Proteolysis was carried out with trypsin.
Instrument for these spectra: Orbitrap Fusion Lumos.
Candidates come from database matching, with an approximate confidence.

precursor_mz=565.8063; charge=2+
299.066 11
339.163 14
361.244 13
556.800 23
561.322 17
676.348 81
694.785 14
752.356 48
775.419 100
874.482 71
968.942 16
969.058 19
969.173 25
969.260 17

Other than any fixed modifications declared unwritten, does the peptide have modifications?
Negative.

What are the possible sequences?
1. QQVVDAELTK: 0.99

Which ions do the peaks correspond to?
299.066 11 ?
339.163 14 b3-NH3
361.244 13 y3
556.800 23 prec-H2O++
561.322 17 y5
676.348 81 y6
694.785 14 ?
752.356 48 b7-H2O
775.419 100 y7
874.482 71 y8
968.942 16 ?
969.058 19 ?
969.173 25 ?
969.260 17 ?

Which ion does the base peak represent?
m/z 775.419 represents y7, namely the last 7 residues (VDAELTK), charge 1+.

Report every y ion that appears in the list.
y3, y5, y6, y7 and y8.